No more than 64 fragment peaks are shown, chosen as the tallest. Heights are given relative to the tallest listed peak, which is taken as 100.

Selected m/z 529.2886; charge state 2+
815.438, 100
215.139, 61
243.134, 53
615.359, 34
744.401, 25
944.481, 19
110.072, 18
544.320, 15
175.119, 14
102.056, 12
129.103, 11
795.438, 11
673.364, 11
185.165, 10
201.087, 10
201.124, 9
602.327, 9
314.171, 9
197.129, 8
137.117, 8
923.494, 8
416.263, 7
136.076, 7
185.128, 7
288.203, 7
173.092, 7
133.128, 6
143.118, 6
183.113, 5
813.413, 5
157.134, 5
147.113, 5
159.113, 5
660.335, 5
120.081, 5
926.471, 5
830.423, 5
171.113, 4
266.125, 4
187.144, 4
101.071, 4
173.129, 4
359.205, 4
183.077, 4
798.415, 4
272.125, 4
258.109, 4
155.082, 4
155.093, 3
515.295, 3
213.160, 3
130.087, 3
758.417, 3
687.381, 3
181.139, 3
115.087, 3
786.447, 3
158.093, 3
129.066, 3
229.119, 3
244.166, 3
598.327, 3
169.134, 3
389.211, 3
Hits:
#1 LQ[Deamidated]AEAQQLR - 0.99
Formula: C44H76N14O16
Calculated monoisotopic mass: 1056.5564 Da
Mass error: +5.9 ppm
Matched intensity: 62%
Cleavages seen: 8 of 8
Explained peaks: 175.119 (y1); 288.203 (y2); 416.263 (y3); 544.320 (y4); 615.359 (y5); 744.401 (y6); 815.438 (y7); 944.481 (y8); 243.134 (b2); 314.171 (b3); 158.093 (y1-NH3); 598.327 (y5-NH3); 798.415 (y7-NH3); 926.471 (y8-H2O); 215.139 (a2); 173.092 (int Q[Deamidated]A-CO); 201.087 (int Q[Deamidated]A); 272.125 (int AEA); 101.071 (Imm-Q); 102.056 (Imm-E)

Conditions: Sample origin: Homo sapiens. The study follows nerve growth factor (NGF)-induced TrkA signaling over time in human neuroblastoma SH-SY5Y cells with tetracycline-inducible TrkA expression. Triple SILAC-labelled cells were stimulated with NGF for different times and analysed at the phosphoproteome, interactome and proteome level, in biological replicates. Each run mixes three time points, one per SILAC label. Enzyme: trypsin. Tandem mass spectra were obtained by HCD.